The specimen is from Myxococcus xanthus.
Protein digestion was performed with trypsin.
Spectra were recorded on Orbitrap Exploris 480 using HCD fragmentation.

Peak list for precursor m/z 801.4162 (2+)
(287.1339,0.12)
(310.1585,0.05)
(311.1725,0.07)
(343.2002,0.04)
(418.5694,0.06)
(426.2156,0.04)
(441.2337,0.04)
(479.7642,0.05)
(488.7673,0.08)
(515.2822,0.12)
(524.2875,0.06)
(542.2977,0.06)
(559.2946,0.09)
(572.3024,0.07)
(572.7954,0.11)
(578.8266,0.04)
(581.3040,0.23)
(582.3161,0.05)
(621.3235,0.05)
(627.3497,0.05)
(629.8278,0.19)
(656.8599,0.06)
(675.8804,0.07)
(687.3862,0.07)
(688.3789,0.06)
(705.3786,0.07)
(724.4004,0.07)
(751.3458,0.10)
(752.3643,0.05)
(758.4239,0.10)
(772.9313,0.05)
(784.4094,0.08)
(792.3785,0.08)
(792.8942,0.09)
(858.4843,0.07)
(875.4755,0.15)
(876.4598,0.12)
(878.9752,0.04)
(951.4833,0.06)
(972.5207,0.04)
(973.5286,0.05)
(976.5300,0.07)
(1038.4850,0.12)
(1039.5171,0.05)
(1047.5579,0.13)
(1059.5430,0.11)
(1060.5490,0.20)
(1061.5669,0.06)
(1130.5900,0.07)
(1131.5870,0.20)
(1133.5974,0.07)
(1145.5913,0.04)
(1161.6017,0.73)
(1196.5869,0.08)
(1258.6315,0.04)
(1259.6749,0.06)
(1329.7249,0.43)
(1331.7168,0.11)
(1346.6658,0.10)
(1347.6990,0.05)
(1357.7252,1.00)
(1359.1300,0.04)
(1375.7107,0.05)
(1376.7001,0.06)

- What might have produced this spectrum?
  1. SRLQGYGITANPVPE (confident, 99%)

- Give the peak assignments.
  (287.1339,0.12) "int. TAN"
(310.1585,0.05) "?"
(311.1725,0.07) "int. NPV"
(343.2002,0.04) "int. GITA"
(418.5694,0.06) "?"
(426.2156,0.04) "?"
(441.2337,0.04) "y4"
(479.7642,0.05) "b9-H2O++"
(488.7673,0.08) "b9++"
(515.2822,0.12) "b10-H2O++"
(524.2875,0.06) "b10++"
(542.2977,0.06) "b5"
(559.2946,0.09) "?"
(572.3024,0.07) "b11-H2O++"
(572.7954,0.11) "b11-NH3++"
(578.8266,0.04) "?"
(581.3040,0.23) "b11++"
(582.3161,0.05) "?"
(621.3235,0.05) "b12-NH3++"
(627.3497,0.05) "?"
(629.8278,0.19) "b12++"
(656.8599,0.06) "?"
(675.8804,0.07) "?"
(687.3862,0.07) "?"
(688.3789,0.06) "?"
(705.3786,0.07) "b6"
(724.4004,0.07) "?"
(751.3458,0.10) "?"
(752.3643,0.05) "?"
(758.4239,0.10) "?"
(772.9313,0.05) "?"
(784.4094,0.08) "?"
(792.3785,0.08) "?"
(792.8942,0.09) "precursor-NH3++"
(858.4843,0.07) "?"
(875.4755,0.15) "b8"
(876.4598,0.12) "?"
(878.9752,0.04) "?"
(951.4833,0.06) "?"
(972.5207,0.04) "?"
(973.5286,0.05) "?"
(976.5300,0.07) "b9"
(1038.4850,0.12) "?"
(1039.5171,0.05) "?"
(1047.5579,0.13) "b10"
(1059.5430,0.11) "?"
(1060.5490,0.20) "y10"
(1061.5669,0.06) "?"
(1130.5900,0.07) "?"
(1131.5870,0.20) "?"
(1133.5974,0.07) "?"
(1145.5913,0.04) "?"
(1161.6017,0.73) "b11"
(1196.5869,0.08) "?"
(1258.6315,0.04) "b12"
(1259.6749,0.06) "?"
(1329.7249,0.43) "a13"
(1331.7168,0.11) "?"
(1346.6658,0.10) "?"
(1347.6990,0.05) "?"
(1357.7252,1.00) "b13"
(1359.1300,0.04) "?"
(1375.7107,0.05) "?"
(1376.7001,0.06) "?"